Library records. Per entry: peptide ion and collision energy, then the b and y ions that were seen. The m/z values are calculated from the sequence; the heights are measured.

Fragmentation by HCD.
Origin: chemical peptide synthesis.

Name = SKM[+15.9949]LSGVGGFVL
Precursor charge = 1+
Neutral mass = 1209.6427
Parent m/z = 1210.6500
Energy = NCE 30
m/z, Relative intensity, assignment
216.134, 436, b2
231.170, 76, y2
363.170, 289, b3
476.254, 561, b4
492.282, 84, y5
563.286, 353, b5
620.307, 228, b6
648.372, 166, y7
719.376, 999, b7
735.404, 224, y8
776.397, 224, b8
833.419, 287, b9
848.488, 162, y9
980.487, 601, b10
1079.555, 673, b11

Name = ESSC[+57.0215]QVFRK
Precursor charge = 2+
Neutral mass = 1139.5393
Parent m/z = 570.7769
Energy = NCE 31
m/z, Relative intensity, assignment
147.113, 178, y1
217.082, 132, b2
303.214, 377, y2
339.208, 30, y5^2
419.224, 354, y6^2
450.282, 999, y3
462.740, 930, y7^2
464.145, 37, b4
506.256, 938, y8^2
549.351, 772, y4
592.203, 35, b5
677.409, 856, y5
837.440, 515, y6
924.472, 639, y7
994.441, 190, b8
1011.504, 115, y8

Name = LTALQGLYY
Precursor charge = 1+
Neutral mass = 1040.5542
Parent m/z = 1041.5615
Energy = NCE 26
m/z, Relative intensity, assignment
182.081, 5, y1
215.139, 83, b2
286.176, 402, b3
345.145, 209, y2
399.260, 520, b4
458.229, 34, y3
515.250, 53, y4
527.319, 614, b5
584.340, 999, b6
643.309, 435, y5
697.424, 908, b7
756.393, 141, y6
827.430, 59, y7
860.488, 409, b8
928.477, 11, y8

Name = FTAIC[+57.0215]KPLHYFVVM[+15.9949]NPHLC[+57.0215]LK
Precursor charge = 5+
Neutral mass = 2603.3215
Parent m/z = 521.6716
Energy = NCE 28
m/z, Relative intensity, assignment
147.113, 412, y1
249.123, 558, b2
260.197, 204, y2
320.160, 104, b3
384.215, 300, y6^2
420.228, 183, y3
493.260, 161, b12^3
512.928, 216, y12^3
514.754, 287, y8^2
533.312, 251, y4
534.787, 226, b9^2
558.615, 265, y13^3
564.289, 406, y9^2
613.823, 800, y10^2
616.318, 381, b10^2
628.660, 838, y15^3
670.370, 204, y5
671.358, 582, y16^3
687.357, 656, y11^2
724.702, 999, y17^3
762.397, 489, y18^3
767.423, 357, y6
768.889, 352, y12^2
881.466, 235, y7
942.487, 275, y15^2
1028.502, 177, y8

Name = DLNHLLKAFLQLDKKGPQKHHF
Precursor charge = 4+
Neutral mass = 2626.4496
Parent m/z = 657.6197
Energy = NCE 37
m/z, Relative intensity, assignment
166.086, 787, y1
229.118, 325, b2
303.145, 999, y2
343.161, 58, b3
397.209, 102, y6^2
425.720, 120, y7^2
440.204, 352, y3
453.264, 192, b8^2
480.220, 381, b4
488.269, 72, y12^3
489.767, 83, y8^2
526.798, 158, b9^2
553.815, 314, y9^2
568.299, 97, y4
583.340, 82, b10^2
593.304, 639, b5
611.328, 175, y10^2
612.356, 68, b16^3
641.363, 188, y16^3
647.369, 88, b11^2
667.870, 323, y11^2
706.388, 682, b6
731.899, 304, y12^2
761.425, 70, b13^2
762.439, 101, y19^3
788.441, 329, y13^2
793.410, 160, y6
821.464, 70, b21^3
850.432, 567, y7
861.976, 116, y14^2
897.494, 198, y15^2
905.520, 141, b8
961.542, 103, y16^2
978.527, 152, y8
1052.589, 128, b9
1221.649, 56, y10

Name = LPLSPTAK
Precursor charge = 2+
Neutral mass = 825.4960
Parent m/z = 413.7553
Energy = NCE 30
m/z, Relative intensity, assignment
147.113, 57, y1
211.144, 120, b2
218.150, 10, y2
324.228, 9, b3
357.213, 999, y7^2
416.250, 82, y4
503.282, 177, y5
508.313, 12, b5
616.366, 235, y6
713.419, 184, y7

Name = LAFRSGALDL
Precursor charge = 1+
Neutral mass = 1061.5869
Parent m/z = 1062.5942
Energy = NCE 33
m/z, Relative intensity, assignment
185.128, 31, b2
247.129, 13, y2
332.197, 23, b3
488.298, 152, b4
575.330, 29, b5
632.352, 22, b6
703.389, 35, b7
731.405, 19, y7
816.473, 87, b8
878.473, 46, y8
931.500, 969, b9
949.510, 999, y9

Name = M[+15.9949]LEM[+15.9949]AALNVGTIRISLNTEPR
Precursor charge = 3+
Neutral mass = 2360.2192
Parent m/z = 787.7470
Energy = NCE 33
m/z, Relative intensity, assignment
175.119, 120, y1
261.127, 497, b2
272.172, 990, y2
390.169, 442, b3
401.214, 22, y3
537.205, 65, b4
543.307, 29, y9^2
599.849, 33, y10^2
616.305, 28, y5
650.373, 48, y11^2
678.883, 235, y12^2
679.279, 23, b6
728.418, 208, y13^2
729.389, 71, y6
785.439, 518, y14^2
816.421, 78, y7
841.981, 694, y15^2
877.500, 999, y16^2
913.018, 974, y17^2
929.505, 58, y8
930.490, 23, b17^2
986.536, 472, y18^2
1051.057, 372, y19^2
1085.606, 51, y9
1107.599, 49, y20^2

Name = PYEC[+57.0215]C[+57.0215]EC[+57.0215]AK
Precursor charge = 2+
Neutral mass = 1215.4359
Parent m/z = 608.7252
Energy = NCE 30
m/z, Relative intensity, assignment
147.113, 89, y1
218.150, 69, y2
261.123, 408, b2
334.131, 3, y5^2
378.181, 163, y3
390.166, 165, b3
414.146, 25, y6^2
478.667, 8, y7^2
507.223, 75, y4
550.197, 56, b4
560.199, 81, y8^2
667.254, 167, y5
710.227, 27, b5
827.284, 493, y6
839.270, 52, b6
956.327, 999, y7
999.300, 31, b7
1070.338, 26, b8
1119.390, 697, y8

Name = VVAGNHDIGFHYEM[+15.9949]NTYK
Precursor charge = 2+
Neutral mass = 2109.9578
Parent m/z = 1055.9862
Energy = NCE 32
m/z, Relative intensity, assignment
147.113, 137, y1
199.144, 430, b2
270.181, 97, b3
310.176, 302, y2
411.224, 255, y3
441.246, 83, b5
525.267, 257, y4
574.286, 108, b11^2
578.305, 354, b6
655.817, 143, b12^2
672.302, 238, y5
693.331, 999, b7
720.339, 273, b13^2
767.338, 64, y12^2
793.856, 121, b14^2
801.345, 235, y6
806.416, 430, b8
835.867, 242, y13^2
850.878, 192, b15^2
863.437, 252, b9
892.888, 274, y14^2
901.402, 203, b16^2
921.399, 147, y15^2
956.918, 331, y16^2
964.408, 284, y7
982.933, 60, b17^2
1006.452, 179, y17^2
1010.505, 332, b10
1101.467, 186, y8
1147.564, 330, b11
1248.535, 76, y9
1305.557, 348, y10
1310.628, 192, b12
1418.641, 201, y11
1439.670, 191, b13
1533.668, 135, y12
1670.727, 65, y13

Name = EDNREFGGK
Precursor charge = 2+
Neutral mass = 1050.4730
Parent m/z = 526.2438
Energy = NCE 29
m/z, Relative intensity, assignment
147.113, 214, y1
204.134, 159, y2
261.156, 208, y3
404.209, 999, y7^2
408.224, 199, y4
461.723, 161, y8^2
515.221, 26, b4
537.267, 30, y5
644.263, 142, b5
791.332, 113, b6
807.411, 40, y7
848.353, 137, b7
905.375, 294, b8